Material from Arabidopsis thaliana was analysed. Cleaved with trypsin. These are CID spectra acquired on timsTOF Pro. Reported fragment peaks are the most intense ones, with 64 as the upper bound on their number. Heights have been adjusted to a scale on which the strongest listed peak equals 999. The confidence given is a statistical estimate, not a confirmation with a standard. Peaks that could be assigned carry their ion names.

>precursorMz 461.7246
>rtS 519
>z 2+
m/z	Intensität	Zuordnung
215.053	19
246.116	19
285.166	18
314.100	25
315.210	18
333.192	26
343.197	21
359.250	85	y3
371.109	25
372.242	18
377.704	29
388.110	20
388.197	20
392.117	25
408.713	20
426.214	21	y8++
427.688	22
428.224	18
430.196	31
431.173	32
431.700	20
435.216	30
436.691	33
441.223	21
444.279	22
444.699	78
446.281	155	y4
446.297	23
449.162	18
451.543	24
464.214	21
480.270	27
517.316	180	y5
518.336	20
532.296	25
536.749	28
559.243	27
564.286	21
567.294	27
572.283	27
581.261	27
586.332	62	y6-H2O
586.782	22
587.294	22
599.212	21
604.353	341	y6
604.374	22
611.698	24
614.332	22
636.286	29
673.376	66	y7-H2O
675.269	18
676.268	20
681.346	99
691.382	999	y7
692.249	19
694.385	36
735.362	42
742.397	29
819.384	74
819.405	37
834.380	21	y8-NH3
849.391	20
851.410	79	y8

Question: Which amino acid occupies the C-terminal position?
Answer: Arginine (R)

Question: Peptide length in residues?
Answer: 9 residues in total.

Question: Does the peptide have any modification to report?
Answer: Yes, the peptide has carbamidomethylation on C2.

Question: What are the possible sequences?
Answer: AC[Carbamidomethyl]SSASIAR, probability 99%

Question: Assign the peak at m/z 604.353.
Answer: m/z 604.353 represents y6, namely the last 6 residues (SASIAR), charge 1+.

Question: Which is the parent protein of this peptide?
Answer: 26S proteasome non-ATPase regulatory subunit 3 homolog A (RPN3A, Q9LNU4), residues 140 to 148; the same sequence is also encoded elsewhere (other genes: 3).

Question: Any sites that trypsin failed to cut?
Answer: No.